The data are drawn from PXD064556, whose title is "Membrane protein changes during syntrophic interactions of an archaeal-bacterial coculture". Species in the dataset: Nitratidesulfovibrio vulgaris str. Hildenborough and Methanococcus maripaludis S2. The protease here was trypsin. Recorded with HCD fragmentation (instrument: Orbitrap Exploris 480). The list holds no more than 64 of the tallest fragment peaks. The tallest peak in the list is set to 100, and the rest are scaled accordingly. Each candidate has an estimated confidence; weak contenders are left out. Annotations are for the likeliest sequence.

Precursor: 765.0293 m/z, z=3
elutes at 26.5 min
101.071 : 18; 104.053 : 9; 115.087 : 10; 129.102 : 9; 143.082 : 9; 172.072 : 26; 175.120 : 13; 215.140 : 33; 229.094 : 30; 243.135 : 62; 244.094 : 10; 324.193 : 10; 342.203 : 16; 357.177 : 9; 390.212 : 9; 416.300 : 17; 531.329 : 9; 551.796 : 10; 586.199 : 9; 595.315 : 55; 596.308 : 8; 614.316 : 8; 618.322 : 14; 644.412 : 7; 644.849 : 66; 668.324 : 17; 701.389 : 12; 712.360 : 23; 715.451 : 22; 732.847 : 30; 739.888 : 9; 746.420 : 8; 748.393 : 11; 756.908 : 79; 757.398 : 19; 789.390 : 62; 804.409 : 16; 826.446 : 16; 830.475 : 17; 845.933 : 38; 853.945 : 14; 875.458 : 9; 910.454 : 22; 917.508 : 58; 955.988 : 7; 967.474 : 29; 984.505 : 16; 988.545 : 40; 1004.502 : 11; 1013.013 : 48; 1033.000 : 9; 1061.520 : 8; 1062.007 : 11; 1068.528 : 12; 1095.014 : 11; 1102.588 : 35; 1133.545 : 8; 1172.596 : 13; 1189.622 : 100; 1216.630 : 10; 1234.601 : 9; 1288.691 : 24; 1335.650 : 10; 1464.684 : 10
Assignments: y1 +R 175.120; y3 +SQ 390.212; y5 +EV 618.322; y6 +K 746.420; y7 +E 875.458; y8 +E 1004.502; y9 +E 1133.545; y10 +T 1234.601; y11 +T 1335.650; y11^2 668.324; y12 +E 1464.684; y12^2 732.847; y13^2 +I 789.390; y14^2 +I 845.933; y15^2 +E 910.454; y16^2 +N 967.474; y17^2 +M 1033.000; y18^2 +G 1061.520; b2 +NG 172.072; b3 +G 229.094; b6-NH3 586.199; internal NEI 357.177; imm Q 101.071; imm M 104.053
Peptide matches:
1. NGGMNEIIETTEEEKEVSQR	0.99
Modified residues: none
Monoisotopic mass: 2292.0540 Da
Intensity explained: 30%
Cleavages seen: 16 of 19
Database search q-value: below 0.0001
Species: Methanococcus maripaludis
Precursor neutral mass: 2292.066 Da
Further peaks fit a co-eluting peptide: ELVSNASDALDKLR, charge 2, m/z 765.91; its peaks: b2 243.135; b3 342.203; y3 416.300; y4 531.329; b6 614.316; y5 644.412; y6 715.451; y7 830.475; y8 917.508; y9 988.545; y10 1102.588; y11 1189.622; y12 1288.691